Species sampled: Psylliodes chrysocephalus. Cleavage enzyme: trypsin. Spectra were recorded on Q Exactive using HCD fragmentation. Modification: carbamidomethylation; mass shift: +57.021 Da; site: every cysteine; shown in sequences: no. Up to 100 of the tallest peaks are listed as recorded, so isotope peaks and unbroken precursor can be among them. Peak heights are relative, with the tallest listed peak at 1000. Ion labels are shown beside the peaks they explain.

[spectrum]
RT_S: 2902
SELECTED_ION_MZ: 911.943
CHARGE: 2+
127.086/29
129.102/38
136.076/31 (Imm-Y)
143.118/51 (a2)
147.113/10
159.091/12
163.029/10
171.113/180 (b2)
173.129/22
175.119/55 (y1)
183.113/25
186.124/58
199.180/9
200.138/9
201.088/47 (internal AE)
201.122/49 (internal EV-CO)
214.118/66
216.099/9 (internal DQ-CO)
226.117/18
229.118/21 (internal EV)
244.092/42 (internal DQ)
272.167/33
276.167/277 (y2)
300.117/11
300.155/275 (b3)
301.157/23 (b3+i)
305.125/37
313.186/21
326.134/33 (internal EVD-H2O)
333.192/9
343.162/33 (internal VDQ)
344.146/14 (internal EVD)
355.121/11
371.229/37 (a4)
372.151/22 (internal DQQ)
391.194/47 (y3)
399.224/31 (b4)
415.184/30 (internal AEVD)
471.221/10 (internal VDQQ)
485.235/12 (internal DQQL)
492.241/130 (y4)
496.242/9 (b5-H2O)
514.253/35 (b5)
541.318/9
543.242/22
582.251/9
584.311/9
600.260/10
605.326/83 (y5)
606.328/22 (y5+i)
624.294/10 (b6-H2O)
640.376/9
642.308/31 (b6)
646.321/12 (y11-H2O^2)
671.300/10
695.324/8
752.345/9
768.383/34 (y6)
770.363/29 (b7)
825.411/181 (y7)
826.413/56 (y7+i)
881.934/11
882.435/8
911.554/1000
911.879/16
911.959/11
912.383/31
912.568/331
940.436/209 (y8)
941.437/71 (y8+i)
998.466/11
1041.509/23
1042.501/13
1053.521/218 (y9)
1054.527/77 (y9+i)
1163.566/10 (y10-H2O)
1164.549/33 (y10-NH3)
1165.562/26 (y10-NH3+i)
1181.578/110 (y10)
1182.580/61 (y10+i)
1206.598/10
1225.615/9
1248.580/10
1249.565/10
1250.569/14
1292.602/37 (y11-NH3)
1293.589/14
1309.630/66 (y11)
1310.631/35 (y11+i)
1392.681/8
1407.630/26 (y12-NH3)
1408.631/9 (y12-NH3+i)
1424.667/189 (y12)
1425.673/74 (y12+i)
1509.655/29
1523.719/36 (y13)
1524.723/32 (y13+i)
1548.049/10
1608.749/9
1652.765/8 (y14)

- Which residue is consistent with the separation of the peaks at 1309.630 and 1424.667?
  Gap 115.037: aspartate (D), residue mass 115.027.

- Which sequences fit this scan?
  VAEVDQQLDGYITDTR (secure, 99%)

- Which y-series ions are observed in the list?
  y1, y2, y3, y4, y5, y6, y7, y8, y9, y10, y11, y12, y13 and y14.

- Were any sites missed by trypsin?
  None present.

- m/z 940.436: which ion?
  The identity of the m/z 940.436 peak is y8: the last 8 residues (DGYITDTR), charge 1+.